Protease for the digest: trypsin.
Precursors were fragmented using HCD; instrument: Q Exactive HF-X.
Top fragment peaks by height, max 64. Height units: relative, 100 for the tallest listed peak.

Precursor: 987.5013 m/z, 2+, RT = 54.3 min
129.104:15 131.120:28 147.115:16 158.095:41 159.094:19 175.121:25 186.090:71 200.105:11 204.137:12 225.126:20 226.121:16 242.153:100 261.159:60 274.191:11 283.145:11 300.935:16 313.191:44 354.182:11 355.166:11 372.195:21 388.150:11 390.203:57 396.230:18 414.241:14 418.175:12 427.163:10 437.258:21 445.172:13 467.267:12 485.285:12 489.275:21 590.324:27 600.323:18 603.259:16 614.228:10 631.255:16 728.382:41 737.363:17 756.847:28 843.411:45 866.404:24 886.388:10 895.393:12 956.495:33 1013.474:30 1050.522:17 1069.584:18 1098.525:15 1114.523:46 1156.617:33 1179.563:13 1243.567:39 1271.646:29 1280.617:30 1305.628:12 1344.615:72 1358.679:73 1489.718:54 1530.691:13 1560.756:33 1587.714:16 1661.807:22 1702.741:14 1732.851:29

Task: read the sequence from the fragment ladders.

The precursor m/z of 987.5013 at charge 2+ translates to a neutral mass of 1972.988 Da.

y ladder (C-terminus first), start = water + proton (19.018):
y1 175.121: +156.103 = R
y2 274.191: +99.070 = V
y3 437.258: +163.067 = Y
y4 600.323: +163.065 = Y
y5 728.382: +128.059 = Q
y6 843.411: +115.029 = D
y7 956.495: +113.084 = L/I
y8 1069.584: +113.089 = L/I
y9 1156.617: +87.033 = S
y10 1271.646: +115.029 = D
y11 1358.679: +87.033 = S
y12 1489.718: +131.039 = M
y13 1560.756: +71.038 = A
y14 1661.807: +101.051 = T
y15 1732.851: +71.044 = A
MH+ exceeds the last y ion by 241.14, corresponding to possibly L/I + Q (order not shown)

Beginning at a proton (1.007), read the b ions from the N-terminus:
b2 242.153: +241.146 = possibly L/I + Q (order not shown)
b3 313.191: +71.038 = A
b4 414.241: +101.050 = T

Sequence with mass gaps: (241.146 Da)ATAMSDSLLDQYYVR. I and L are not distinguished.

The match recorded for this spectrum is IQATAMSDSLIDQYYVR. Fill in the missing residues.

241.146 Da is IQ, whose residues add up to 241.143.
The peptide's calculated mass is 1972.956 Da.

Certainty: very strong, 99%
Peak identities: {"y1-NH3": 158.095, "y1": 175.121, "int(QA)": 200.105, "b2-NH3": 225.126, "b2": 242.153, "y2": 274.191, "b3": 313.191, "int(QATA)": 372.195, "b4-H2O": 396.230, "b4": 414.241, "y3": 437.258, "b5-H2O": 467.267, "y4": 600.323, "y5": 728.382, "y6": 843.411, "y7": 956.495, "y8": 1069.584, "y9": 1156.617, "y10": 1271.646, "y11": 1358.679, "y12": 1489.718, "y13": 1560.756, "y14": 1661.807, "y15": 1732.851}